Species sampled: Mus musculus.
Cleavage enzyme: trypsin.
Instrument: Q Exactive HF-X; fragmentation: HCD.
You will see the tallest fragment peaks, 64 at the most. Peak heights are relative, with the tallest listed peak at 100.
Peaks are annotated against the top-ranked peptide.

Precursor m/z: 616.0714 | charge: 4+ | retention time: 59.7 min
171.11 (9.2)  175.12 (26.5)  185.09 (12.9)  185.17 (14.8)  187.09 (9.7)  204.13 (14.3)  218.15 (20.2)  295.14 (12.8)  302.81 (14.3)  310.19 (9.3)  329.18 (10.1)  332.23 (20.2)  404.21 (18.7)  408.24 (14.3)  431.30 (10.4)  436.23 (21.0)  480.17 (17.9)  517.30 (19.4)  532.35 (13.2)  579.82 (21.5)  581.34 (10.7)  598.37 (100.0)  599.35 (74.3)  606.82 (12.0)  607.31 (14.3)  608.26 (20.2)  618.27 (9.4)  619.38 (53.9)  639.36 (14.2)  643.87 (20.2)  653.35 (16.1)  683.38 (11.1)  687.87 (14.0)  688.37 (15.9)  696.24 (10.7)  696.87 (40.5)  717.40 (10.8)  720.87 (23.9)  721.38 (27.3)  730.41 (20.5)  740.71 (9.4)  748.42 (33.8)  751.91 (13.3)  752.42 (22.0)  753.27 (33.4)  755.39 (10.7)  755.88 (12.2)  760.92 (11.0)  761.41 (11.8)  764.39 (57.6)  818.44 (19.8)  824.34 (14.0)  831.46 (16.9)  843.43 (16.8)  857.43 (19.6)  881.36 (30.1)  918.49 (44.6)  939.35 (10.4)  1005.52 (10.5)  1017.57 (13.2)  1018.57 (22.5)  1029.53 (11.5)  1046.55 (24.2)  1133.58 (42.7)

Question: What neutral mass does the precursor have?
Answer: 2460.256 Da, which is the difference m/z − 1.00728 multiplied by 4.

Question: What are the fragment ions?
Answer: 171.11 (b2) | 204.13 (y2) | 310.19 (y6²⁺) | 332.23 (y3) | 408.24 (a4) | 431.30 (y4) | 436.23 (b4) | 532.35 (y5) | 619.38 (y6) | 720.87 (b12²⁺) | 721.38 (b12²⁺ isotope) | 730.41 (y7-H2O) | 748.42 (y7) | 755.39 (b13-H2O²⁺) | 755.88 (b13-NH3²⁺) | 764.39 (b13²⁺) | 857.43 (b14²⁺)

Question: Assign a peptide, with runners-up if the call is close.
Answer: GLQHPNIVRFYDSWESTVKGK
Match confidence: firm